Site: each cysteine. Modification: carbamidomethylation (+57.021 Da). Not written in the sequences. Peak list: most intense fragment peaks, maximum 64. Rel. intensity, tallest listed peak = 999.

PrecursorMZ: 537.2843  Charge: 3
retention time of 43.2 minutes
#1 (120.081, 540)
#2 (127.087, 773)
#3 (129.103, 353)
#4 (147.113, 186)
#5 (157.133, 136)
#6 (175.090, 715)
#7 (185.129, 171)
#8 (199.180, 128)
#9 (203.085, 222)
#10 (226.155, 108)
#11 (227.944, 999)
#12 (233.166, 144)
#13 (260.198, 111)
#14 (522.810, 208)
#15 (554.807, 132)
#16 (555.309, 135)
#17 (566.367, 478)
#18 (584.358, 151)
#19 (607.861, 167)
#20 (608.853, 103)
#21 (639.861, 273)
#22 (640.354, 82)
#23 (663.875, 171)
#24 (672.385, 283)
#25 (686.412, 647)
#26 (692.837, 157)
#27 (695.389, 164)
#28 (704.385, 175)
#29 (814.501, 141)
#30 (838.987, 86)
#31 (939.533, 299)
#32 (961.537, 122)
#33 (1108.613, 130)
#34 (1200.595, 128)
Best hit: AMEGIFM(+15.99)KPSELLK (prob. 0.99)
PTMs: oxidation on M7; Elemental formula: C72H120N16O21S2; Matched intensity: 55%; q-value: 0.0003; Taxon: Heterocephalus glaber; Measured neutral mass: 1608.831 Da; Order not shown by the fragments: A1-M2, G4-I5, P9-L12
Fragment ions: 120.081 -> imm F, 129.103 -> y1-H2O+, 147.113 -> y1+, 175.090 -> a2+, 203.085 -> b2+, 226.155 -> int(KP), 260.198 -> y2+, 522.810 -> y9-CH4SO++, 554.807 -> y9++, 555.309 -> y9++ isotope, 607.861 -> y11-CH4SO++, 639.861 -> y11++, 672.385 -> y12-CH4SO++, 686.412 -> y6+, 695.389 -> y12-H2O++, 704.385 -> y12++, 814.501 -> y7+, 961.537 -> y8+, 1108.613 -> y9+

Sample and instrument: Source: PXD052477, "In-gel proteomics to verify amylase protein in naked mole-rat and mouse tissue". Species in the dataset: Mus musculus and Heterocephalus glaber. Protein cleavage by trypsin. Instrument = Orbitrap Exploris 480; fragmentation = HCD.